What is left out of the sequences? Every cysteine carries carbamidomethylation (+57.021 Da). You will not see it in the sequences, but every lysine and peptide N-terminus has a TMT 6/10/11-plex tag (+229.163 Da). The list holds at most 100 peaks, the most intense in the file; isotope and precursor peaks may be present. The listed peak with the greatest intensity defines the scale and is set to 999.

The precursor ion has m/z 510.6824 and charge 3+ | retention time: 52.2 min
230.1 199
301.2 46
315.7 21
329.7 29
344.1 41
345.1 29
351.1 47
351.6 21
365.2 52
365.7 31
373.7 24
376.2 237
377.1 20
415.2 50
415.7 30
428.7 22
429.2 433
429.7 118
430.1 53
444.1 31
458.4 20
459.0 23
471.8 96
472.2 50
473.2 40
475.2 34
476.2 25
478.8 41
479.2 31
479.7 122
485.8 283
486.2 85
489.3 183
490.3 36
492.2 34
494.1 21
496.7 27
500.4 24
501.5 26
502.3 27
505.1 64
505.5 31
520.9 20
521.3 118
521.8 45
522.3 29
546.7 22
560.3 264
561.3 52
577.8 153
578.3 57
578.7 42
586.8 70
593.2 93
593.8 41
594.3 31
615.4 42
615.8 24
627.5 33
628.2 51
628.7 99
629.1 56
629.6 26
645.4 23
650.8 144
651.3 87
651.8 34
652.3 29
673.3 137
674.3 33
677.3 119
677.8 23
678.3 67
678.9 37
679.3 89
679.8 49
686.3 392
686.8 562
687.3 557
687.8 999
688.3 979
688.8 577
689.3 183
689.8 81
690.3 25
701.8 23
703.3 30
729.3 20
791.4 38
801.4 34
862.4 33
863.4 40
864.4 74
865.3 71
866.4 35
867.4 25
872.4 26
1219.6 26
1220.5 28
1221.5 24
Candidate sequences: {"AKAQIALK": "near certain, 99%"}
Chemical formula: C62[13C]12H131N14[15N]3O16
Theoretical neutral mass: 1529.0273 Da
Interpreted peaks:
m/z 301.2: b1
m/z 376.2: y1
m/z 377.1: y1 isotope
m/z 429.2: b4^2
m/z 485.8: b5^2
m/z 489.3: y2
m/z 490.3: y2 isotope
m/z 521.3: b6^2
m/z 560.3: y3
m/z 561.3: y3 isotope
m/z 577.8: b7^2
m/z 673.3: y4
m/z 674.3: y4 isotope
m/z 729.3: b3
m/z 801.4: y5
m/z 872.4: y6

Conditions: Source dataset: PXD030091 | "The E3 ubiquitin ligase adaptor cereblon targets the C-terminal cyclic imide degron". Species listed for the study: Homo sapiens and Bos taurus. Proteolysis: trypsin. Acquired on Orbitrap Fusion Lumos with CID. Fragments were measured at unit resolution, so match them within 0.5 m/z.